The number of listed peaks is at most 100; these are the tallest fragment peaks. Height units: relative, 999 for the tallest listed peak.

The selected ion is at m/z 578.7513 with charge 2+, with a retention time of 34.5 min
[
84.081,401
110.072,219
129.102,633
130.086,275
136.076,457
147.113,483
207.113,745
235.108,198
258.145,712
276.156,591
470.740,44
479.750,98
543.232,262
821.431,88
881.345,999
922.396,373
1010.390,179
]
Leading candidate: AYMDREDEK
Estimated confidence: almost certain
Error: +1.2 ppm; Matched intensity: 93%; Protein's organism: Pseudomonas putida; Neutral mass: 1155.488 Da; Residues the ladder does not order: M3-D7
Annotated peaks: imm. K-NH3 = 84.081, y1-H2O+ = 129.102, y1-NH3+ = 130.086, imm. Y = 136.076, y1+ = 147.113, a2+ = 207.113, b2+ = 235.108, y2-H2O+ = 258.145, y2+ = 276.156, y8++ = 543.232, b7+ = 881.345, y7+ = 922.396, b8+ = 1010.390

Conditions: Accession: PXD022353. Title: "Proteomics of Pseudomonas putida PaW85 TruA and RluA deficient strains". The biological material was derived from Pseudomonas putida KT2440. Experimental condition: strain: PaW85 (KT2440 isogenic); material: whole cells; genotype: wild type; medium: M9 glucose + casamino acids; time: mid-log phase. The protease here was trypsin. For these measurements the instrument was LTQ Orbitrap XL.